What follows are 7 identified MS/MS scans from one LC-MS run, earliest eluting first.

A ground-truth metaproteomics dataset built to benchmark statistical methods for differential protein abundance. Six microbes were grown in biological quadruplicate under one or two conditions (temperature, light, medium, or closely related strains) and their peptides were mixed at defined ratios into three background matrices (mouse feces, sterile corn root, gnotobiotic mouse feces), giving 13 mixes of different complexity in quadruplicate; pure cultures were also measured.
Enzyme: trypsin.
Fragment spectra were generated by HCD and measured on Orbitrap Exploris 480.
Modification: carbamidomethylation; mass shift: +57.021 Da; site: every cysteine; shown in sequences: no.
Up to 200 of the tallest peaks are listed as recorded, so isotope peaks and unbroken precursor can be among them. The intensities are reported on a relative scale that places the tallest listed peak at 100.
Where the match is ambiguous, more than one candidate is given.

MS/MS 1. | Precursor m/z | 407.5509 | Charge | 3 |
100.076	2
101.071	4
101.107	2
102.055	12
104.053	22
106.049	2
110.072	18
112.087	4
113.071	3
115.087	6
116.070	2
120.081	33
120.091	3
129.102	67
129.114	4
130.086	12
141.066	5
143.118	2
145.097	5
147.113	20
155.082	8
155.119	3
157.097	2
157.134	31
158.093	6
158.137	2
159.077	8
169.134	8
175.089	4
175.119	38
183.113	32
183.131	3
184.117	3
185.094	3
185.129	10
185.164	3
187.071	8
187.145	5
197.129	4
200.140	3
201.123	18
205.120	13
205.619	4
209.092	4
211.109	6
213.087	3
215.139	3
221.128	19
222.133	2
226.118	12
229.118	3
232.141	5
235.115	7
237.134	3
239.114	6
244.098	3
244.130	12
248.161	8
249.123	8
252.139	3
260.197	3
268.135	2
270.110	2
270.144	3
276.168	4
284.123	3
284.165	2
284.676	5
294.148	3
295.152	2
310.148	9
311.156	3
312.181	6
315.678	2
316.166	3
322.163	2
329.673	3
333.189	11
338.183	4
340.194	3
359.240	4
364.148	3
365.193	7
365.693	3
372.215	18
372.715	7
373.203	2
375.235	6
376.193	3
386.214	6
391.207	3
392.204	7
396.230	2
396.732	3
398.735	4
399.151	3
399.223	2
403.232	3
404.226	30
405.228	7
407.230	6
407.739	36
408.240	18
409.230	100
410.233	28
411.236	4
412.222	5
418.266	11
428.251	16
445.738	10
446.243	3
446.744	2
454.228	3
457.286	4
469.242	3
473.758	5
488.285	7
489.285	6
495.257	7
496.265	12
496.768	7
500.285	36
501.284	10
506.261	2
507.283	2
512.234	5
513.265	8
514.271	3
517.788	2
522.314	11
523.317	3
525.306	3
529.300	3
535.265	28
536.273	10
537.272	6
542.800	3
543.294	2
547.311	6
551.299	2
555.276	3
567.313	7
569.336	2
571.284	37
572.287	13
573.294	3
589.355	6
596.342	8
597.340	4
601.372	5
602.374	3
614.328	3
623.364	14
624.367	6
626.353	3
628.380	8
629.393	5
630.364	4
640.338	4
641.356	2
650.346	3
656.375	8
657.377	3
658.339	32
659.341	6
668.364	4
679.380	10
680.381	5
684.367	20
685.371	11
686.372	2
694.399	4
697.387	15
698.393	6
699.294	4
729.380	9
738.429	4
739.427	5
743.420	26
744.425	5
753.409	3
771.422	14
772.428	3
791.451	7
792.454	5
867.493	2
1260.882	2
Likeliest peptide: EVTFDKPVER picked at isotope +1 [85%] / other [15%]
Monoisotopic mass: 1218.6245 Da
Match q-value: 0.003
Residues the ladder does not order: E1-V2, F4-D5, V8-E9
Interpreted peaks:
mz,ion
101.11,Imm-K
102.06,a1
112.09,Imm-R-NH3
120.08,Imm-F
129.11,Imm-R
158.09,y1-NH3
175.12,y1
201.12,a2
211.11,b2-H2O
229.12,b2
403.23,y3
445.74,y7(2+)
446.24,y7(2+) isotope
446.74,y7(2+) 2nd isotope
496.27,y8(2+)
496.77,y8(2+) isotope
500.29,y4
501.28,y4 isotope
628.38,y5

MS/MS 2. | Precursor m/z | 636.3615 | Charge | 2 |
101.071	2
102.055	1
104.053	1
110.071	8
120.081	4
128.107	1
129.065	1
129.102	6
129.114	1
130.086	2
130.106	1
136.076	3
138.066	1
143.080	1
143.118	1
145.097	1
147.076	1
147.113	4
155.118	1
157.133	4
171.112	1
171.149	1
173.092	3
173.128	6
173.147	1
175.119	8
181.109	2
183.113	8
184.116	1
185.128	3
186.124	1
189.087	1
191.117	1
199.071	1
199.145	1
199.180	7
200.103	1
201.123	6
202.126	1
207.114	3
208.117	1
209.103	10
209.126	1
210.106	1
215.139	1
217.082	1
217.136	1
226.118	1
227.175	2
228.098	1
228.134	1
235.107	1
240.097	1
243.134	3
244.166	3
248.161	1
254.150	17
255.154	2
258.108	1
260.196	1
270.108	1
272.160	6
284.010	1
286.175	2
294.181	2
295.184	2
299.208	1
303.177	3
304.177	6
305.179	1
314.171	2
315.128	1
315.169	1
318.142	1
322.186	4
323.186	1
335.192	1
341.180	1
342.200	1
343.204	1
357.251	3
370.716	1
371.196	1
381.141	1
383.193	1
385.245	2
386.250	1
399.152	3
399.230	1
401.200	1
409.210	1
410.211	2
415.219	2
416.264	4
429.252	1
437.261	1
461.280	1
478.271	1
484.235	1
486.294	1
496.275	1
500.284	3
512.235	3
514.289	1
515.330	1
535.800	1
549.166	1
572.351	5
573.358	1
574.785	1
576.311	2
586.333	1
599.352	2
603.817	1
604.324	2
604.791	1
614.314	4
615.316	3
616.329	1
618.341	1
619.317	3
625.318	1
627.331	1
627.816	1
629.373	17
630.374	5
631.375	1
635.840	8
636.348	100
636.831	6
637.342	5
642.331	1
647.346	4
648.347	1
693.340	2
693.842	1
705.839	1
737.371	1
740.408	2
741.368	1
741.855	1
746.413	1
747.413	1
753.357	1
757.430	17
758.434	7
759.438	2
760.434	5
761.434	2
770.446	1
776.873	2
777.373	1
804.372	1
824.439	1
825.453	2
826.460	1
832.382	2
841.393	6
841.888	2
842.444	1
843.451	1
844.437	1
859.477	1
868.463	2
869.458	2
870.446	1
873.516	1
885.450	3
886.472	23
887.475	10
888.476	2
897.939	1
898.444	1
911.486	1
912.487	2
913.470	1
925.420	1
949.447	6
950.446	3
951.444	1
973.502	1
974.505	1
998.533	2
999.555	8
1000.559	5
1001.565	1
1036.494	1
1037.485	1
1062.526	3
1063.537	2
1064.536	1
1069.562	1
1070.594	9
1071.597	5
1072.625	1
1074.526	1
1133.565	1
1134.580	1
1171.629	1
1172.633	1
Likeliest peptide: VTALEQGGVIQR picked at isotope +1 [99%]
Monoisotopic mass: 1269.7041 Da
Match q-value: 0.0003
Residues the ladder does not order: none
Interpreted peaks:
mz,ion
101.07,Imm-Q
102.06,Imm-E
129.11,Imm-R
145.10,int. TA-CO
157.13,int. AL-CO
173.09,int. TA
173.13,a2
175.12,y1
183.11,b2-H2O
184.12,b2-H2O isotope
185.13,int. AL
201.12,b2
202.13,b2 isotope
215.14,int. LE-CO
240.10,int. EQ-H2O
243.13,int. LE
244.17,a3
254.15,b3-H2O
255.15,b3-H2O isotope
258.11,int. EQ
272.16,b3
286.18,int. TAL
303.18,y2
314.17,int. ALE
315.13,int. EQG
357.25,a4
385.25,b4
386.25,b4 isotope
399.23,y3-NH3
415.22,int. TALE
416.26,y3
486.29,a5
496.28,b5-H2O
500.28,y9(2+)
514.29,b5
515.33,y4
535.80,y10(2+)
572.35,y5
573.36,y5 isotope
586.33,y11(2+)
625.32,b6-NH3
629.37,y6
630.37,y6 isotope
631.38,y6 2nd isotope
740.41,y7-NH3
757.43,y7
758.43,y7 isotope
759.44,y7 2nd isotope
868.46,y8-H2O
869.46,y8-NH3
886.47,y8
887.48,y8 isotope
888.48,y8 2nd isotope
999.56,y9
1000.56,y9 isotope
1001.57,y9 2nd isotope
1070.59,y10
1071.60,y10 isotope
1171.63,y11
1172.63,y11 isotope

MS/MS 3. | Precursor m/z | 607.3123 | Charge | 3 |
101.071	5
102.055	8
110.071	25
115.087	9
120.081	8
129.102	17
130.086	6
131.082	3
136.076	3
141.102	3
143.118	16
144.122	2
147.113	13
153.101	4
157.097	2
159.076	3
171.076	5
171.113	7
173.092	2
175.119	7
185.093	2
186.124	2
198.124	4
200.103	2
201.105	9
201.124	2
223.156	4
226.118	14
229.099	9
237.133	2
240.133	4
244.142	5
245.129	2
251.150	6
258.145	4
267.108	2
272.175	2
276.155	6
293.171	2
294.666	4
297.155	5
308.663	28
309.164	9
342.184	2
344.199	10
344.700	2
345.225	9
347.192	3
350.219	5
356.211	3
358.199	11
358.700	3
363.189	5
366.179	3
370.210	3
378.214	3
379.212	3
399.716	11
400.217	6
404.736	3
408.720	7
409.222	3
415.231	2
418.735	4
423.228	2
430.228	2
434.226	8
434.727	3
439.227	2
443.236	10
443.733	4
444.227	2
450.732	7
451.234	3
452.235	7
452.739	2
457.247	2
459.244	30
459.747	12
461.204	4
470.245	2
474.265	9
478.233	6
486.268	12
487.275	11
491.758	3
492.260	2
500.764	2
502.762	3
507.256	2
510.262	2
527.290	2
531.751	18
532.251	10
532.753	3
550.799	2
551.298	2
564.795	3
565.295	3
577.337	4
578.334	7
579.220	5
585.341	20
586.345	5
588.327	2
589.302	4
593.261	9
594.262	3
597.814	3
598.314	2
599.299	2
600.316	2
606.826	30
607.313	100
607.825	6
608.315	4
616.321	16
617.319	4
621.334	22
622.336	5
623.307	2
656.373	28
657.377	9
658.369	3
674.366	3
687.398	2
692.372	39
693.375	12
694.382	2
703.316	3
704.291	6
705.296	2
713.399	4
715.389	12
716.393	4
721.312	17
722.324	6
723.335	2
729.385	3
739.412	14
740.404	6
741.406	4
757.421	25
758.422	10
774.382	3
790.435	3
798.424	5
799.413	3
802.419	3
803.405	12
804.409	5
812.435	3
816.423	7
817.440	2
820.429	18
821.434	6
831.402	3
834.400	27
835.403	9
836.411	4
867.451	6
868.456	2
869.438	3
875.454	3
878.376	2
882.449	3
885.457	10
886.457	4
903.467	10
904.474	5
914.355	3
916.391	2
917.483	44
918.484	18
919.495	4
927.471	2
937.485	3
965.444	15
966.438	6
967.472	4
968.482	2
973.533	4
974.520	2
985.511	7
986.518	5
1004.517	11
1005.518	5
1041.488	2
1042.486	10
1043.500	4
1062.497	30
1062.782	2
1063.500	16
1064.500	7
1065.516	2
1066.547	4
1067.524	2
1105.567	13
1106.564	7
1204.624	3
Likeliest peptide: KGTGAAVATPMLQDMAEK picked at isotope +1 [99%]
Monoisotopic mass: 1817.9016 Da
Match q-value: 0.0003
Residues the ladder does not order: K1-G2, T3-A5
Interpreted peaks:
mz,ion
101.07,Imm-Q
102.06,Imm-E
129.10,y1-H2O
130.09,y1-NH3
147.11,y1
186.12,b2
200.10,int. GAA
258.15,y2-H2O
276.16,y2
293.17,b7(2+)
342.18,int. PML
347.19,y3
370.21,b9-H2O(2+)
379.21,b9(2+)
415.23,b5
418.74,b10-H2O(2+)
461.20,y4-NH3
470.25,int. PMLQ
478.23,y4
486.27,b6
531.75,y9(2+)
532.25,y9(2+) isotope
532.75,y9(2+) 2nd isotope
585.34,b7
586.35,b7 isotope
593.26,y5
594.26,y5 isotope
656.37,b8
657.38,b8 isotope
703.32,y6-H2O
704.29,y6-NH3
705.30,y6-NH3 isotope
721.31,y6
739.41,b9-H2O
757.42,b9
758.42,b9 isotope
834.40,y7
835.40,y7 isotope
836.41,y7 2nd isotope
965.44,y8
985.51,b11
986.52,b11 isotope
1062.50,y9
1063.50,y9 isotope
1064.50,y9 2nd isotope

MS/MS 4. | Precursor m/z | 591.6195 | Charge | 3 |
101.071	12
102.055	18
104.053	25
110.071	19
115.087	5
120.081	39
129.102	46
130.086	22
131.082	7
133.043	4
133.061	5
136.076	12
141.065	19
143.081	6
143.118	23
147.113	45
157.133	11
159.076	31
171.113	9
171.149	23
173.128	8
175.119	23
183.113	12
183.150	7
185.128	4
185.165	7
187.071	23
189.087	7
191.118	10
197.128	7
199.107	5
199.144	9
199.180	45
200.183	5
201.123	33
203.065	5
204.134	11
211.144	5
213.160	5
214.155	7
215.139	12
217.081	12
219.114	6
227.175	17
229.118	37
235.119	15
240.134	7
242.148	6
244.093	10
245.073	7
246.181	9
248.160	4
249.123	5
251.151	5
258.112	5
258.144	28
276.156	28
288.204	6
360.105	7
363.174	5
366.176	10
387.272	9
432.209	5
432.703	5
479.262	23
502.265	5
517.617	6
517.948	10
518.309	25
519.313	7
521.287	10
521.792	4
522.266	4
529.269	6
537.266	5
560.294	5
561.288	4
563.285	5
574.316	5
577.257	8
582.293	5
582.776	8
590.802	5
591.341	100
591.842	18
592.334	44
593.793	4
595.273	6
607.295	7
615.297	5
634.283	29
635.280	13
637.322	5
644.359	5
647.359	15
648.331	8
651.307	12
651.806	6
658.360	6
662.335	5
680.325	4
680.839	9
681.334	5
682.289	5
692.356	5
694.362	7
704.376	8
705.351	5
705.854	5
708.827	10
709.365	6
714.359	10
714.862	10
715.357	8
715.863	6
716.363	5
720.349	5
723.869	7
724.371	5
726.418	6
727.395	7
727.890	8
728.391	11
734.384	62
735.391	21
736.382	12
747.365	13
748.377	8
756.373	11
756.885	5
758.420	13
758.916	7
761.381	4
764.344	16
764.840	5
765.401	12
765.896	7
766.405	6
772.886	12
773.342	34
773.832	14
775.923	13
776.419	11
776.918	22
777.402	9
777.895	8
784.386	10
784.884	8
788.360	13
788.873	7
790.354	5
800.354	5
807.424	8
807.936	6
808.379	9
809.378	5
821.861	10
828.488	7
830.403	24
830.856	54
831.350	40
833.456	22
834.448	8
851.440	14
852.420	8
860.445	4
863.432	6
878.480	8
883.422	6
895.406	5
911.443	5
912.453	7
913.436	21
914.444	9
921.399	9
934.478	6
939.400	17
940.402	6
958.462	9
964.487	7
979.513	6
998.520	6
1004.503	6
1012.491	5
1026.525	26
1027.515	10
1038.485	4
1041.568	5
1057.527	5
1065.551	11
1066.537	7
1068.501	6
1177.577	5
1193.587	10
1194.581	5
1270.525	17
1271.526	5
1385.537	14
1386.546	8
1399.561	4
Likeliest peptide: ADGTPHQTMVSEMVLR picked at isotope +1 [99%]
Monoisotopic mass: 1770.8393 Da
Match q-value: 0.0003
Residues the ladder does not order: A1-D2, P5-H6
Interpreted peaks:
mz,ion
101.07,Imm-Q
102.06,Imm-E
104.05,Imm-M
110.07,Imm-H
159.08,a2
175.12,y1
187.07,b2
244.09,b3
251.15,y4-NH3(2+)
288.20,y2
387.27,y3
518.31,y4
519.31,y4 isotope
529.27,y14(3+)
647.36,y5
705.35,y12-H2O(2+)
705.85,y12-H2O(2+) isotope
714.36,y12(2+)
714.86,y12(2+) isotope
715.36,y12(2+) 2nd isotope
715.86,y12(2+) 3rd isotope
734.38,y6
735.39,y6 isotope
756.37,y13-NH3(2+)
784.39,y14-H2O(2+)
784.88,y14-H2O(2+) isotope
790.35,b8-H2O
833.46,y7
921.40,b9-H2O
939.40,b9
940.40,b9 isotope
964.49,y8
1038.49,b10
1065.55,y9
1193.59,y10
1194.58,y10 isotope

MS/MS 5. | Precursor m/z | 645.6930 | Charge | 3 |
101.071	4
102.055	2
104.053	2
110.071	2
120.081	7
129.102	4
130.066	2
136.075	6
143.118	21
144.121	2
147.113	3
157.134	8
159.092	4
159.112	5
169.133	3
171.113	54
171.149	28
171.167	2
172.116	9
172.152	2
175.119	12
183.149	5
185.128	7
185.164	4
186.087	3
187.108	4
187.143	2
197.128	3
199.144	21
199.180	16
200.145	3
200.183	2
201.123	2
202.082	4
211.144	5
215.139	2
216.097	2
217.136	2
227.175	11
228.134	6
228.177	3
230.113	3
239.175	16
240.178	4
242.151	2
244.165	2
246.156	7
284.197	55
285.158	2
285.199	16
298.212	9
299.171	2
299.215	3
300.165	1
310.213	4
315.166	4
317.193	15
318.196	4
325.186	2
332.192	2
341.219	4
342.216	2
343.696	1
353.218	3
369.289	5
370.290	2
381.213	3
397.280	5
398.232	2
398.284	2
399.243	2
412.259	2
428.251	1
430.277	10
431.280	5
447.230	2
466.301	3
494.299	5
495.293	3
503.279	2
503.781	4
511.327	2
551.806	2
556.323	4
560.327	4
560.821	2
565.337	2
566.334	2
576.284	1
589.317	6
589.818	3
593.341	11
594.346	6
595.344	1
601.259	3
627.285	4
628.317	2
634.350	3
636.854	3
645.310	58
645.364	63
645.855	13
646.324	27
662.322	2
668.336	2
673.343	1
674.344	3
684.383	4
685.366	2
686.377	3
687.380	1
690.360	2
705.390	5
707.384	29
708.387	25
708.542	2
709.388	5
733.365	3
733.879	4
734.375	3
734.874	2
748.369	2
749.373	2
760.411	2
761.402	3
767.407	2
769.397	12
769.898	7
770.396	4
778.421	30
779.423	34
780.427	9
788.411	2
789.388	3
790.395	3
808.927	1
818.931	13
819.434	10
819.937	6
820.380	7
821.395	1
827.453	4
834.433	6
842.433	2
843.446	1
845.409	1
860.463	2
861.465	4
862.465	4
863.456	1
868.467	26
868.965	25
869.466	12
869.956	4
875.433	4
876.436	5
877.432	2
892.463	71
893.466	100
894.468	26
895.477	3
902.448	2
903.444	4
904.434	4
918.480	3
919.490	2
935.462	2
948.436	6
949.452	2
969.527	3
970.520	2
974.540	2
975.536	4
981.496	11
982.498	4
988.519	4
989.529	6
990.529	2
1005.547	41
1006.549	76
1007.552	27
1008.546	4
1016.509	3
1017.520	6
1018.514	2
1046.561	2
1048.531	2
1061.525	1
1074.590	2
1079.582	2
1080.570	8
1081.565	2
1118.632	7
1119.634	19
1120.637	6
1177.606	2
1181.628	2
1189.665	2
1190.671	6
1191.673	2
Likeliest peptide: VVVVAERPDVWQGNLPR picked at isotope +1 [85%] / other [15%]
Monoisotopic mass: 1933.0534 Da
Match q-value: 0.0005
Residues the ladder does not order: E6-D9, V10-W11, G13-P16
Interpreted peaks:
mz,ion
101.07,Imm-Q
102.06,Imm-E
159.09,Imm-W
171.15,a2
172.15,a2 isotope
175.12,y1
199.14,b2
298.21,b3
299.22,b3 isotope
369.29,a4
370.29,a4 isotope
397.28,b4
398.28,b4 isotope
556.32,y5
684.38,y6
733.88,y12(2+)
734.38,y12(2+) isotope
734.87,y12(2+) 2nd isotope
769.40,y13(2+)
769.90,y13(2+) isotope
770.40,y13(2+) 2nd isotope
818.93,y14(2+)
819.43,y14(2+) isotope
819.94,y14(2+) 2nd isotope
868.47,y15(2+)
868.97,y15(2+) isotope
869.47,y15(2+) 2nd isotope
969.53,y8

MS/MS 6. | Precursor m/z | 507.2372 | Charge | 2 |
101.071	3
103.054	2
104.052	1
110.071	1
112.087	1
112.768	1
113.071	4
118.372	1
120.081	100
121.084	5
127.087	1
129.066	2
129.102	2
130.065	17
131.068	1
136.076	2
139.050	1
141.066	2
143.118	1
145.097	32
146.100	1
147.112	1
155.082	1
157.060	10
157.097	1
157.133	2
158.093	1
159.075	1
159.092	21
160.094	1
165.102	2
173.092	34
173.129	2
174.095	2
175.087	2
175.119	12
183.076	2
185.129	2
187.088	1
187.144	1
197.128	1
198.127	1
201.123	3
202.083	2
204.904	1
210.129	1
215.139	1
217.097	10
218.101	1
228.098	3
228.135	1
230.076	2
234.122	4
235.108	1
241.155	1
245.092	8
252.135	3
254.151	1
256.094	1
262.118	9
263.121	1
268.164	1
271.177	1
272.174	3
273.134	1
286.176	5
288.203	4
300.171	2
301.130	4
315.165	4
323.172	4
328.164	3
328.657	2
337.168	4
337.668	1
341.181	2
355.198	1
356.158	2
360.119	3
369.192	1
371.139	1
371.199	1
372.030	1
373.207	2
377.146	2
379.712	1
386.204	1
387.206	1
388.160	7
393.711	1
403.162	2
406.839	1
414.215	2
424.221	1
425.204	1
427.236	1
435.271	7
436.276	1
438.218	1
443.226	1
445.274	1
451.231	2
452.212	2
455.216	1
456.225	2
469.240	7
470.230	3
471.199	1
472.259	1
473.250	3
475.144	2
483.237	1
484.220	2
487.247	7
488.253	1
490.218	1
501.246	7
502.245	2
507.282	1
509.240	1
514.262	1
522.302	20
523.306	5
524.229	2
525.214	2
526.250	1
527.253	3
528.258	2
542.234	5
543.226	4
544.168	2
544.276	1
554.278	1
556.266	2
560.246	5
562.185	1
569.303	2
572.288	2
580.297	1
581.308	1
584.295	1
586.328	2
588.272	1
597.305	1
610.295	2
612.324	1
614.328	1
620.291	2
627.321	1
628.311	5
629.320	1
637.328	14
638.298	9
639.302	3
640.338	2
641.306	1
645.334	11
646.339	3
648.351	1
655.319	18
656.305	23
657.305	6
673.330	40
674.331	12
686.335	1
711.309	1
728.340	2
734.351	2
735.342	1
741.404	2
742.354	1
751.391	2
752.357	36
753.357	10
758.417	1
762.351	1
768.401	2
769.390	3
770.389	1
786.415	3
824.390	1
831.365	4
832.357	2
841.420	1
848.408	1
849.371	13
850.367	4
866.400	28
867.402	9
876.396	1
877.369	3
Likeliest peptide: FNDDSFIR [99%]
Monoisotopic mass: 1012.4614 Da
Precursor error: -1.5 ppm
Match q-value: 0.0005
Residues the ladder does not order: none
Interpreted peaks:
mz,ion
112.09,Imm-R-NH3
120.08,Imm-F
121.08,Imm-F isotope
158.09,y1-NH3
175.12,y1
234.12,a2
245.09,b2-NH3
262.12,b2
263.12,b2 isotope
271.18,y2-NH3
288.20,y2
360.12,b3-NH3
377.15,b3
435.27,y3
436.28,y3 isotope
475.14,b4-NH3
522.30,y4
523.31,y4 isotope
637.33,y5
734.35,y6-H2O
752.36,y6
753.36,y6 isotope
849.37,y7-NH3
850.37,y7-NH3 isotope
866.40,y7
867.40,y7 isotope

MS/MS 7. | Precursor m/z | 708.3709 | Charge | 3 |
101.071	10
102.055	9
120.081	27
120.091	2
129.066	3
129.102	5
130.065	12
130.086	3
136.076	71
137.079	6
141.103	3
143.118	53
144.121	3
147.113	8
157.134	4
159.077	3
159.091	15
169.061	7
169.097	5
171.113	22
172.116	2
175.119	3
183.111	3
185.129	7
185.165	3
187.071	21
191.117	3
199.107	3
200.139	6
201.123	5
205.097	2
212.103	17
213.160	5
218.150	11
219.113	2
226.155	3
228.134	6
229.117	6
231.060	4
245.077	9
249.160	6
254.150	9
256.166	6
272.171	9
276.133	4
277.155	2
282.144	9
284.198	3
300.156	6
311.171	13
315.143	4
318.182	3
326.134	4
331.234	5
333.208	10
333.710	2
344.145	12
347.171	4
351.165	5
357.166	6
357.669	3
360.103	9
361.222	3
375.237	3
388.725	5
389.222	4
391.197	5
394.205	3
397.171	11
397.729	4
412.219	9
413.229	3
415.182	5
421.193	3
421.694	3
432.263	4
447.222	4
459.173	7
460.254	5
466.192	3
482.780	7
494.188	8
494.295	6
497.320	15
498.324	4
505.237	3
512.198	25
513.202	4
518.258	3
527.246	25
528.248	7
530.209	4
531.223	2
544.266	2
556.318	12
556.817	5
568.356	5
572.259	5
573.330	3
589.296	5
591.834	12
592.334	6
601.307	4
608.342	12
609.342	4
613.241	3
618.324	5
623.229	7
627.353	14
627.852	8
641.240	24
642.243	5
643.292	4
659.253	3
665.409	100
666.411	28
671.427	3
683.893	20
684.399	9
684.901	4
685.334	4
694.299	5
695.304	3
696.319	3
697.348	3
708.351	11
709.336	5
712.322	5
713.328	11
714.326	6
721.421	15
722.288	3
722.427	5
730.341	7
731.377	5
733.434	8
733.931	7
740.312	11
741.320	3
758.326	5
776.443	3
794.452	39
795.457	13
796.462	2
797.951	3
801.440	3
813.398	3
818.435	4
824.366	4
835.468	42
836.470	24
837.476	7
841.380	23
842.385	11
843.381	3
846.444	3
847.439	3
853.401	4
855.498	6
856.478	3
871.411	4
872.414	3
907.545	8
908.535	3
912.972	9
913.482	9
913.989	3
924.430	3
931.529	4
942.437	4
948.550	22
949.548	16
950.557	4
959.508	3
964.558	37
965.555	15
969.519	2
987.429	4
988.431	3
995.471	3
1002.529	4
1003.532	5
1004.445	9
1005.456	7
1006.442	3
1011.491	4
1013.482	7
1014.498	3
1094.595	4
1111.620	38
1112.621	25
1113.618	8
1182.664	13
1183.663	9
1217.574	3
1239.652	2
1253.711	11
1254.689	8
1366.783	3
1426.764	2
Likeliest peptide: AVPNVTDWQYLNLNYIAK picked at isotope +1 [98%]
Monoisotopic mass: 2121.0895 Da
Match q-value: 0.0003
Residues the ladder does not order: A1-V2, P3-D7, W8-Q9
Interpreted peaks:
mz,ion
101.07,Imm-Q
129.10,y1-H2O
130.09,y1-NH3
136.08,Imm-Y
137.08,Imm-Y isotope
143.12,a2
144.12,a2 isotope
147.11,y1
159.09,Imm-W
171.11,b2
172.12,b2 isotope
200.14,y2-H2O
201.12,y2-NH3
218.15,y2
311.17,int. VPN
331.23,y3
391.20,int. YLN
412.22,int. PNVT
494.30,y4
505.24,int. NLNY
527.25,int. PNVTD
528.25,int. PNVTD isotope
531.22,int. TDWQ
556.32,y9(2+)
556.82,y9(2+) isotope
608.34,y5
609.34,y5 isotope
697.35,b7
713.33,int. PNVTDW
714.33,int. PNVTDW isotope
721.42,y6
722.43,y6 isotope
818.44,y7-NH3
835.47,y7
836.47,y7 isotope
837.48,y7 2nd isotope
931.53,y8-NH3
948.55,y8
949.55,y8 isotope
950.56,y8 2nd isotope
1011.49,b9
1094.60,y9-NH3
1111.62,y9
1112.62,y9 isotope
1113.62,y9 2nd isotope